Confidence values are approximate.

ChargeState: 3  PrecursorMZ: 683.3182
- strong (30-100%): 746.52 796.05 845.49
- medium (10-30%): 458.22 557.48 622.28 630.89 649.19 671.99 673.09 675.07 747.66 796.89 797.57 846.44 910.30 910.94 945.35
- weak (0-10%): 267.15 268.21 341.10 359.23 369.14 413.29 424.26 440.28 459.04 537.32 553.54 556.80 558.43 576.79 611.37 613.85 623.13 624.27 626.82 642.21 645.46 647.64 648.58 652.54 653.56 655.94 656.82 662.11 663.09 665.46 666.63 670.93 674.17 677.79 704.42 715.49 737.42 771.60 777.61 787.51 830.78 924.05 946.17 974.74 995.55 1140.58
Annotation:
* 647.64 = y6
* 622.28 = y11(2+)
* 673.09 = y12(2+)
* 746.52 = y13(2+)
* 796.05 = y14(2+)
* 845.49 = y15(2+)
* 910.30 = y16(2+)
* 630.89 = y17(3+)
* 359.23 = b4
* 458.22 = b5
* 557.48 = b6
* 704.42 = b7
* 440.28 = b5-18
* 459.04 = b5 isotope
* 558.43 = b6 isotope
Top hit: TGAEVVFTMPAHC[Carbamidomethyl]PVC[Carbamidomethyl]GSK [almost certain, 99%]
Mass error: +0.1 ppm
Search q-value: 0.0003
From protein: DNA ligase (ligA, A0ABT5UTA0)
Residues: 393-411
Species: Eubacterium limosum
Residues the ladder does not order: T1-G2, M9-C13, P14-K19

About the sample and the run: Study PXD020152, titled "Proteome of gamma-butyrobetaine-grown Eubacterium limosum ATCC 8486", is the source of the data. Sample: Eubacterium limosum. Experimental condition: strain: ATCC 8486; genome: CP019962.1; material: cells; treatment: gamma-butyrobetaine as growth substrate; dose: 50 mM; medium: defined anaerobic low salt medium. The enzyme used for digestion was trypsin. Mass spectrometer: Orbitrap Fusion. Fragments were measured at unit resolution, so match them within 0.5 m/z.